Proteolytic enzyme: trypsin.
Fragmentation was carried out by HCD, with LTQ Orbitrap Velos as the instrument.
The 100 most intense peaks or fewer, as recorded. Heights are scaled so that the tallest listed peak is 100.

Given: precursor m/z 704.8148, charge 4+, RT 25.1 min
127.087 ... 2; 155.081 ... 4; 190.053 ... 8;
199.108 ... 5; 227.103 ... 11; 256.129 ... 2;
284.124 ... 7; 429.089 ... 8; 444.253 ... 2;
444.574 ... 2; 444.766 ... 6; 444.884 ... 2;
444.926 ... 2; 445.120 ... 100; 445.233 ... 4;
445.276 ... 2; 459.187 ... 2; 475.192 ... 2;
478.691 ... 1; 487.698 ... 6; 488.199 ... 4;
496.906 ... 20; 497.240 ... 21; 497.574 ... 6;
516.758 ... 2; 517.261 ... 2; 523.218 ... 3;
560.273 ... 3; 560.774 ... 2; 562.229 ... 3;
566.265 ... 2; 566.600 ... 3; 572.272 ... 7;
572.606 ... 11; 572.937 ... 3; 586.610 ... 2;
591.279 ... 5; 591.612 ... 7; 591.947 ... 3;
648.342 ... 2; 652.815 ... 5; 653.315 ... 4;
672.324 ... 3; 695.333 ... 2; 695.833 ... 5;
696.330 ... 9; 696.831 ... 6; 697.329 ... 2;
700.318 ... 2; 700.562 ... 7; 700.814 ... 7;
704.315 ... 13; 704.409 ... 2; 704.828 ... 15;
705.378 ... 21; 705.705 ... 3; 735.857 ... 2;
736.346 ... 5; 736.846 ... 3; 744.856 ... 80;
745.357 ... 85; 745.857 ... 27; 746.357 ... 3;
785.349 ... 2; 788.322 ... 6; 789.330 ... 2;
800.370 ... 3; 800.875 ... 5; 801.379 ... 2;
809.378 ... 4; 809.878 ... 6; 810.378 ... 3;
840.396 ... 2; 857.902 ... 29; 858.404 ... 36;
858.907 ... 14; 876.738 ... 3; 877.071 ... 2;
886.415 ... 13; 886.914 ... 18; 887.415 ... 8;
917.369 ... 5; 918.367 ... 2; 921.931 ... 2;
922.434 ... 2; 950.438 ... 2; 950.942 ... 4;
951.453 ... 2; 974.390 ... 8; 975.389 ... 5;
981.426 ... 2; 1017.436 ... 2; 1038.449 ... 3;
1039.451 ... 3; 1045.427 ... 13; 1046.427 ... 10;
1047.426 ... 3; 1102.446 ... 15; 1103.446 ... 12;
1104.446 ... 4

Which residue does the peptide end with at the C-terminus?
Arginine, i.e. R.

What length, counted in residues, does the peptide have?
Number of residues: 26.

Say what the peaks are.
648.342  y5
516.758  y9^2
560.273  y10^2 +S
652.815  y12^2 +GQ
696.330  y13^2 +S
744.856  y14^2 +P
496.906  y14^3
809.378  y15^2 +E
857.902  y16^2 +P
572.272  y16^3
886.415  y17^2 +G
591.279  y17^3
921.931  y18^2 +A
950.438  y19^2 +G
190.053  b1 +[+42.0106]-M[+15.9949]
475.192  b3 +ER
562.229  b4 +S
788.322  b6 +PE
917.369  b7 +E
459.187  b7^2
974.390  b8 +G
487.698  b8^2
1045.427  b9 +A
523.218  b9^2
1102.446  b10 +G
745.357  y6-H2O
735.857  y14-H2O^2
736.346  y14-NH3^2
800.370  y15-H2O^2
478.691  b8-H2O^2
981.426  b9-CH4SO
1038.449  b10-CH4SO
1017.436  a9
700.318  p-H2O^4
700.562  p-NH3^4
127.087  int GP-CO
155.081  int GP
199.108  int PE-CO
227.103  int PE
256.129  int SPA
284.124  int GPE
488.199  b8^2 M+1
497.240  y14^3 M+1
497.574  y14^3 M+2
517.261  y9^2 M+1
560.774  y10^2 M+1
572.606  y16^3 M+1
572.937  y16^3 M+2
591.612  y17^3 M+1
591.947  y17^3 M+2
653.315  y12^2 M+1
696.831  y13^2 M+1
697.329  y13^2 M+2
700.814  p-NH3^4 M+1
736.846  y14-NH3^2 M+1
746.357  y6-H2O M+1
789.330  b6 M+1
800.875  y15-H2O^2 M+1
801.379  y15-H2O^2 M+2
809.878  y15^2 M+1
810.378  y15^2 M+2
858.404  y16^2 M+1
858.907  y16^2 M+2
886.914  y17^2 M+1
887.415  y17^2 M+2
918.367  b7 M+1
922.434  y18^2 M+1
950.942  y19^2 M+1
951.453  y19^2 M+2
975.389  b8 M+1
1039.451  b10-CH4SO M+1
1046.427  b9 M+1
1047.426  b9 M+2
1103.446  b10 M+1
1104.446  b10 M+2

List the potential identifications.
[+42.0106]-M[+15.9949]ERSPEEGAGPEPSGQSPATDSTRER, almost certain, 99%

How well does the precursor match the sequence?
Theoretical m/z 704.8151; mass error -0.5 ppm.

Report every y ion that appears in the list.
y5, y9, y10, y12, y13, y14, y15, y16, y17, y18 and y19.

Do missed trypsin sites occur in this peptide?
2, on the C-terminal side of R3 and R24.